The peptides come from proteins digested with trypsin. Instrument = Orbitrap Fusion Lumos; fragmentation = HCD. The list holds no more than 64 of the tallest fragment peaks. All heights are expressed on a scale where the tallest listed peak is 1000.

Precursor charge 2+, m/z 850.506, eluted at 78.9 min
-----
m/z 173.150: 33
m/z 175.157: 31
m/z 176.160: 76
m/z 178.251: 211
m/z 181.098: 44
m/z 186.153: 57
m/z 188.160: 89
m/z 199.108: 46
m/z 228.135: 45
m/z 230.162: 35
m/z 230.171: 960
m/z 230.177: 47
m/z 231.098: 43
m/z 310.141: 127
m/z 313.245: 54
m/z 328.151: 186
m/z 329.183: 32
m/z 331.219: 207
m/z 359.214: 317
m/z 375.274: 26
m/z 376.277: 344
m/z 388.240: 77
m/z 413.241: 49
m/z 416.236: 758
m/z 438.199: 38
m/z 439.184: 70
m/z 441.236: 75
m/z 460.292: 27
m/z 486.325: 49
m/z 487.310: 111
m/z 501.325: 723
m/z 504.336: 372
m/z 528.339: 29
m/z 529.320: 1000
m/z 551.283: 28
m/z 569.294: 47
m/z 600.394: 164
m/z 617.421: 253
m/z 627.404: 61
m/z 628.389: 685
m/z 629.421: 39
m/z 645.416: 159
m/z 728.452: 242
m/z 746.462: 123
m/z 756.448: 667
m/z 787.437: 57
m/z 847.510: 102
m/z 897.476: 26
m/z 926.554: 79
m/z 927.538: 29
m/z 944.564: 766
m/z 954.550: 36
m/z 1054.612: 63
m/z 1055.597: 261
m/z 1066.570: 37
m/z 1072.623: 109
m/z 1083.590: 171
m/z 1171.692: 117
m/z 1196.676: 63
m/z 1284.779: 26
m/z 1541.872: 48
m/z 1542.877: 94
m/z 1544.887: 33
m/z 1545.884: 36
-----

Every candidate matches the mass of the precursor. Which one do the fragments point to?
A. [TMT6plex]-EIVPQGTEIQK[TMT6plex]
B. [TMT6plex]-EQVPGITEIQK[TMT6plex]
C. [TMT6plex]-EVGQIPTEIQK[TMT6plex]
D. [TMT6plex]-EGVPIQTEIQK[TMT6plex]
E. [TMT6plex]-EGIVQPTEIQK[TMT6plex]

The answer is E.

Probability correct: 0.99
What each peak is: 376.277 y1, 504.336 y2, 617.421 y3, 746.462 y4, 847.510 y5, 944.564 y6, 1072.623 y7, 1171.692 y8, 1284.779 y9, 359.214 b1, 416.236 b2, 529.320 b3, 628.389 b4, 756.448 b5, 954.550 b7, 1083.590 b8, 1196.676 b9, 486.325 y2-H2O, 487.310 y2-NH3, 600.394 y3-NH3, 728.452 y4-H2O, 926.554 y6-H2O, 927.538 y6-NH3, 1054.612 y7-H2O, 1055.597 y7-NH3, 1066.570 b8-NH3, 331.219 a1, 388.240 a2, 501.325 a3, 181.098 internal PT-H2O, 199.108 internal PT, 228.135 internal VQ, 231.098 internal TE, 310.141 internal PTE-H2O, 328.151 internal PTE, 441.236 internal PTEI, 569.294 internal PTEIQ, 230.171 whole tag